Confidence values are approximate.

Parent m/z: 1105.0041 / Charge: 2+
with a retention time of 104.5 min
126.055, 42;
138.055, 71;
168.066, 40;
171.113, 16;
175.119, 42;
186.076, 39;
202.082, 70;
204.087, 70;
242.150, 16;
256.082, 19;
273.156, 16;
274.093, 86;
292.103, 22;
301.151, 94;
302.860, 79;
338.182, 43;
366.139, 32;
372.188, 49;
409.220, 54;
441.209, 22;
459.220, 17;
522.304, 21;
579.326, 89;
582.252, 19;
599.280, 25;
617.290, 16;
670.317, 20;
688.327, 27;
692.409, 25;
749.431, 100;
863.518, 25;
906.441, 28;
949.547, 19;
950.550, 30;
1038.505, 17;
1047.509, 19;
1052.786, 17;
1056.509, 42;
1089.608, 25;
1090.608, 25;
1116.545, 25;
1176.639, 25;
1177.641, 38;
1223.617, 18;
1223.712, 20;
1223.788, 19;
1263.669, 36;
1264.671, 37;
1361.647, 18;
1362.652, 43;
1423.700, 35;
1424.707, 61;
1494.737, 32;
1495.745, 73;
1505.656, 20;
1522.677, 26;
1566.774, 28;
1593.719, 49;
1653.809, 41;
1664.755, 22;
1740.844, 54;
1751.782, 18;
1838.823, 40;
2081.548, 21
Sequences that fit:
1. SNVASSAAC[Carbamidomethyl]SSAS[Phospho]SLGLGLAYR (0.95)
Mods: carbamidomethylation on C9 and phosphorylation on S13; Theoretical neutral mass: 2207.9882 Da; Error: +2.5 ppm; Intensity explained: 45%; Observed mass: 2207.994 Da; Stretches of unproven order: S1-N2, S6-A7, S10-A12, S14-L15
Fragment annotation:
- 171.113: int(VA)
- 175.119: y1
- 202.082: b2
- 242.150: int(GLA)
- 273.156: a3
- 301.151: b3
- 338.182: y2
- 372.188: b4
- 409.220: y3
- 441.209: b5-H2O
- 459.220: b5
- 522.304: y4
- 579.326: y5
- 599.280: b7-H2O
- 617.290: b7
- 670.317: b8-H2O
- 688.327: b8
- 692.409: y6
- 749.431: y7
- 949.547: y9
- 1089.608: y11-H3PO4
- 1090.608: y11-H3PO4 iso1
- 1116.545: y10
- 1176.639: y12-H3PO4
- 1263.669: y13-H3PO4
- 1264.671: y13-H3PO4 iso1
- 1361.647: y13
- 1423.700: y14-H3PO4
- 1494.737: y15-H3PO4

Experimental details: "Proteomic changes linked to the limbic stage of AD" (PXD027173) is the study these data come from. The sample material stems from Homo sapiens. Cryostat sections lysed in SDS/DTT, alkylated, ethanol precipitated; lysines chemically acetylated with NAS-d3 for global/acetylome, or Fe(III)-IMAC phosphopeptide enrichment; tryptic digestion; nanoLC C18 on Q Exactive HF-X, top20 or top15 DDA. Sample details: material: brain tissue, entorhinal cortex; clinical group: Alzheimer's disease (Braak stage III-IV); extract: Fe(III)-IMAC phosphopeptide enrichment. The proteins had been digested by trypsin. The data were collected using HCD fragmentation.